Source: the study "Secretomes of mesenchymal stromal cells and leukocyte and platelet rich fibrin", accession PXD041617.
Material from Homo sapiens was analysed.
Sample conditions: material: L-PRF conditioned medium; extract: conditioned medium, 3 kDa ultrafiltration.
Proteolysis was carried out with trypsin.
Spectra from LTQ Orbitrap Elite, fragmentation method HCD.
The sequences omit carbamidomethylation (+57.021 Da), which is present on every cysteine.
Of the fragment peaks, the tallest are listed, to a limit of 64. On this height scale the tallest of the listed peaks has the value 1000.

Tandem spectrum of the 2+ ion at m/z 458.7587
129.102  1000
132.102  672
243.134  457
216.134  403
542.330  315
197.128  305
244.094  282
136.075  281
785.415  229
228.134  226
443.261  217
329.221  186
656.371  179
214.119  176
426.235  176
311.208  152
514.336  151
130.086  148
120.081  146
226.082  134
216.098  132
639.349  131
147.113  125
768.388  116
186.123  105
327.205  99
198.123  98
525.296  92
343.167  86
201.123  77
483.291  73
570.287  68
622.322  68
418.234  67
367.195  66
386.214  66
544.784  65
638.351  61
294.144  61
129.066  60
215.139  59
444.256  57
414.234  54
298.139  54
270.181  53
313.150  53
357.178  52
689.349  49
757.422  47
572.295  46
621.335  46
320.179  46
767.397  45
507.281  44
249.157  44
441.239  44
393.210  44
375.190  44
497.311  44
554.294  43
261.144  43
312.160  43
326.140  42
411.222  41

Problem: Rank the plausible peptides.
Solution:
- SKINVNEI, 99%

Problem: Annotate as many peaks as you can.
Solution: {"132.102": "y1", "186.123": "internal NV-CO", "198.123": "b2-H2O", "214.119": "internal NV", "216.098": "internal NE-CO", "216.134": "b2", "226.082": "internal NE-H2O", "228.134": "internal IN", "243.134": "y2-H2O", "244.094": "internal NE", "261.144": "y2", "311.208": "b3-H2O", "320.179": "b6-NH3++", "327.205": "internal INV", "329.221": "b3", "357.178": "y3-H2O", "375.190": "y3", "393.210": "b7++", "426.235": "b4-NH3", "443.261": "b4", "514.336": "a5", "542.330": "b5", "570.287": "y5-H2O", "639.349": "b6-NH3", "656.371": "b6", "757.422": "a7", "767.397": "b7-H2O", "768.388": "b7-NH3", "785.415": "b7"}